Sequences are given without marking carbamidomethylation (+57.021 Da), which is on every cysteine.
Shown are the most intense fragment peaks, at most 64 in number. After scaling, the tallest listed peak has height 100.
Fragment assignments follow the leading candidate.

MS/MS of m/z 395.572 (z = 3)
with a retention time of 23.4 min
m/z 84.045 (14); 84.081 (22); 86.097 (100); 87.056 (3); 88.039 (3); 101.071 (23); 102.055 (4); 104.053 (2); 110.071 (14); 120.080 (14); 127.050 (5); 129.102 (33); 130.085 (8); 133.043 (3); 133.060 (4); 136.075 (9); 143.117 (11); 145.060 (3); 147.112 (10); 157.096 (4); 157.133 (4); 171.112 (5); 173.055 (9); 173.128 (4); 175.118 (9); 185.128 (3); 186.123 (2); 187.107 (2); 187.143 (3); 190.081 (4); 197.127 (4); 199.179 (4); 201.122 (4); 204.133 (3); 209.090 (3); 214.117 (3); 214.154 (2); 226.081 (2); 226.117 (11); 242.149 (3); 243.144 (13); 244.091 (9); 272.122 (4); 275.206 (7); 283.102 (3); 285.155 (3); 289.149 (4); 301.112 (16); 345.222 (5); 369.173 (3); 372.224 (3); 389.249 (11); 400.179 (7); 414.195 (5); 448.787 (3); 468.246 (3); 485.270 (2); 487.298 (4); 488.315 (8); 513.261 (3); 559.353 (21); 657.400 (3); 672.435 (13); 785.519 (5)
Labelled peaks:
- 147.112: y1 +K
- 275.206: y2 +K
- 389.249: y3 +N
- 488.315: y4 +V
- 559.353: y5 +A
- 672.435: y6 +L
- 785.519: y7 +L
- 157.096: b2 +VG
- 272.122: b3 +D
- 400.179: b4 +Q
- 513.261: b5 +L
- 130.085: y1-NH3
- 372.224: y3-NH3
- 129.102: a2
- 485.270: a5
- 143.117: AV-CO internal
- 145.060: GD-CO internal
- 157.133: LA-CO internal
- 171.112: AV internal
- 173.055: GD internal
- 185.128: LA internal
- 186.123: VN-CO internal
- 214.117: VN internal
- 214.154: QL-CO internal
- 242.149: QL internal
- 243.144: NK internal
- 244.091: DQ internal
- 285.155: AVN internal
- 301.112: GDQ internal
- 414.195: GDQL internal
- 84.045: imm Q-NH3
- 84.081: imm K-NH3
- 86.097: imm L/I
- 87.056: imm N
- 88.039: imm D
- 101.071: imm Q
Call: VGDQLLAVNKK, probability 99%
Modifications: none
Chemical formula: C52H93N15O16
Monoisotopic mass: 1183.6925 Da
Share of listed intensity explained: 75%
Cleavages seen: 9 of 10
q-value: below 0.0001
Protein: PDZ domain-containing protein (PTTT1_LOCUS10363, A0A8J9X493)
Location: 97-107
Taxon: Phaeodactylum tricornutum
Observed mass: 1183.694 Da

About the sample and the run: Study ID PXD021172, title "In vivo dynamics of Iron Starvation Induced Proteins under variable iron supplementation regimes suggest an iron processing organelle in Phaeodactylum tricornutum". Sample organism: Phaeodactylum tricornutum. Recorded for this sample: material: cells. Proteins were subjected to digestion with trypsin. Data acquired on Q Exactive Plus.